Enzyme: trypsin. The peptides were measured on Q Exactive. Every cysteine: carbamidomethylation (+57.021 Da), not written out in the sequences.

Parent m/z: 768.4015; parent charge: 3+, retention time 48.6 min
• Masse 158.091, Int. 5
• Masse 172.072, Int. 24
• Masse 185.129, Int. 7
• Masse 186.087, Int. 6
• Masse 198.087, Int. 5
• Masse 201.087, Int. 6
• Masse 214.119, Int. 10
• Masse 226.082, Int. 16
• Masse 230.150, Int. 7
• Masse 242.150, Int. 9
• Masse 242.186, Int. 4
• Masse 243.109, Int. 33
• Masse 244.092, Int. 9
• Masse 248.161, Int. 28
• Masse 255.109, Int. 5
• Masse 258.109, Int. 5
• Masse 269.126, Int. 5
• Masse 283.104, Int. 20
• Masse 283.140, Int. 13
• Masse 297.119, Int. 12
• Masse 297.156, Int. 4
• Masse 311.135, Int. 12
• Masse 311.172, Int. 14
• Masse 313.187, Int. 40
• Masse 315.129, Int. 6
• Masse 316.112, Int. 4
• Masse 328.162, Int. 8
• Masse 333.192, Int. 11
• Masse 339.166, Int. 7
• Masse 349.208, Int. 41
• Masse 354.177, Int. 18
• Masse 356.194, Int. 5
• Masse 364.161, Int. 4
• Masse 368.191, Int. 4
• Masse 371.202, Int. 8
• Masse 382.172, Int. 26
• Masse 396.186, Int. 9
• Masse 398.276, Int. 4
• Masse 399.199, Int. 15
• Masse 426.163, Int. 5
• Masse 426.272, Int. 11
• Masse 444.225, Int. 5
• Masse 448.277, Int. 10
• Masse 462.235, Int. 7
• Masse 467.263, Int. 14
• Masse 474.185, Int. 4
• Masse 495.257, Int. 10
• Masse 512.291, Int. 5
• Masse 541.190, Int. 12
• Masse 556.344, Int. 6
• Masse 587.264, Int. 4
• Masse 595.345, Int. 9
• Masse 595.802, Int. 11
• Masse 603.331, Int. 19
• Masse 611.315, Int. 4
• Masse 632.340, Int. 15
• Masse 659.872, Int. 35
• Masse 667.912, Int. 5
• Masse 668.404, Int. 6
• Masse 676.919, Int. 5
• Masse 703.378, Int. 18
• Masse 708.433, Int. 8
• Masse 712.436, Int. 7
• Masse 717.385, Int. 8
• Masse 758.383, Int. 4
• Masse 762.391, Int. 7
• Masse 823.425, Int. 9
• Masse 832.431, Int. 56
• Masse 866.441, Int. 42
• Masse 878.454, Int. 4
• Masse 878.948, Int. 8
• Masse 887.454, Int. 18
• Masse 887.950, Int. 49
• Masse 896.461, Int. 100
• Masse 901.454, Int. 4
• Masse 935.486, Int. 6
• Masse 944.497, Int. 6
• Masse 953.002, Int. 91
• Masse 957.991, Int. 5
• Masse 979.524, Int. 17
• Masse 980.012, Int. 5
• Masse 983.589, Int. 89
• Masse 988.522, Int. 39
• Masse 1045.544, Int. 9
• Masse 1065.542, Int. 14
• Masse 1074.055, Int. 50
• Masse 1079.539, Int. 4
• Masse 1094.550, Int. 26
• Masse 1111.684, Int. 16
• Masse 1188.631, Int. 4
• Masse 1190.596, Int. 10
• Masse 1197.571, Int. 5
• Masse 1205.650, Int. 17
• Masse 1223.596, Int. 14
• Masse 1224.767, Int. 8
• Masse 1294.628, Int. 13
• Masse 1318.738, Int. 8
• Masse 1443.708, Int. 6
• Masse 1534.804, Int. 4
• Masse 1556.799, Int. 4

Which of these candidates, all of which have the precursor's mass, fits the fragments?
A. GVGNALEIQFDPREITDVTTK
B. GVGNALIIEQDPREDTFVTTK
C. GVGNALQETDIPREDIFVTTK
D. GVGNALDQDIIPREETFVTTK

C

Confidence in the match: firm
Identified fragments: 248.161 (y2); 349.208 (y3); 448.277 (y4); 595.345 (y5); 708.433 (y6); 1205.650 (y10); 603.331 (y10^2); 1318.738 (y11); 659.872 (y11^2); 717.385 (y12^2); 1534.804 (y13); 832.431 (y14^2); 896.461 (y15^2); 953.002 (y16^2); 988.522 (y17^2); 1045.544 (y18^2); 1074.055 (y19^2); 214.119 (b3); 328.162 (b4); 399.199 (b5); 230.150 (y2-18); 1188.631 (y10-17); 887.454 (y15-18^2); 887.950 (y15-17^2); 944.497 (y16-17^2); 979.524 (y17-18^2); 980.012 (y17-17^2); 1065.542 (y19-17^2); 311.135 (b4-17); 382.172 (b5-17); 495.257 (b6-17); 371.202 (a5); 762.391 (p-18^3); 158.091 (internal NA-28); 172.072 (internal GN); 185.129 (internal AL); 186.087 (internal NA); 242.150 (internal LQ); 243.109 (internal GNA); 258.109 (internal QE); 313.187 (internal ALQ); 356.194 (internal GNAL); 474.185 (internal QETD); 611.315 (internal PREDI); 758.383 (internal PREDIF)
Likely co-fragmented peptide: ENAEDIYAGIEWK [z=2] - 244.092 (b2); 315.129 (b3); 333.192 (y2); 462.235 (y3); 632.340 (y5); 703.378 (y6); 866.441 (y7); 1094.550 (y9); 1223.596 (y10); 1294.628 (y11)